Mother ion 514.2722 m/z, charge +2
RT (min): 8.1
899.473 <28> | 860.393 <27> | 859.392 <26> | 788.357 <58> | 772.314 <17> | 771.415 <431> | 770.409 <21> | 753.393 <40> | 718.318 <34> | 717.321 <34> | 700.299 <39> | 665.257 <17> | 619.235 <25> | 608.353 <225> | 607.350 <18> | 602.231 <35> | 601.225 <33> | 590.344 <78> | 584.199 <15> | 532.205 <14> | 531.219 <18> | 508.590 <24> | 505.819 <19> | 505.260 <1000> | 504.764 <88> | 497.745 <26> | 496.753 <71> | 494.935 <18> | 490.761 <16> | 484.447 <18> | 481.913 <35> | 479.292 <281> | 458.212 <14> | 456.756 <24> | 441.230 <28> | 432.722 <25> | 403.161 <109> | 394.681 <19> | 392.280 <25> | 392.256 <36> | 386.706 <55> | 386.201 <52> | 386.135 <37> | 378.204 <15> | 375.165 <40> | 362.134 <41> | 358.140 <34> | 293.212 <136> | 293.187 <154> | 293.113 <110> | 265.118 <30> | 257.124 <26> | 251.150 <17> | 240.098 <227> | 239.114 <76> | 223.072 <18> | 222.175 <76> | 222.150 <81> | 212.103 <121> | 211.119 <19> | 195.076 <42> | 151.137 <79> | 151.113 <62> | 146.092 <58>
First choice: QQYESVAAK(+4) (prob. 0.99)
PTMs: a SILAC label on K9
Calculated monoisotopic mass: 1026.5284 Da
Matched intensity: 39%
Bond coverage: 7 of 8
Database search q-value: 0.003
Taxon: Homo sapiens
Measured neutral mass: 1026.530 Da
Order not shown by the fragments: E4-S5
Ions assigned:
y1: 151.137
y2: 222.175
b2-H2O: 239.114
b2-NH3: 240.098
b2: 257.124
int YE-CO: 265.118
int YE: 293.113
y3: 293.212
y4: 392.280
b3-NH3: 403.161
b4-H2O: 531.219
b4-NH3: 532.205
y6-H2O: 590.344
y6: 608.353
b5-NH3: 619.235
b6-H2O: 717.321
y7: 771.415
b7-H2O: 788.357
b8-H2O: 859.392
b8-H2O M+1: 860.393
y8: 899.473

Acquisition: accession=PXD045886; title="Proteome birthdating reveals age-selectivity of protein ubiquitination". The sample derives from Homo sapiens. Digested with trypsin. Fragmentation by HCD; spectra measured on Orbitrap Fusion Lumos.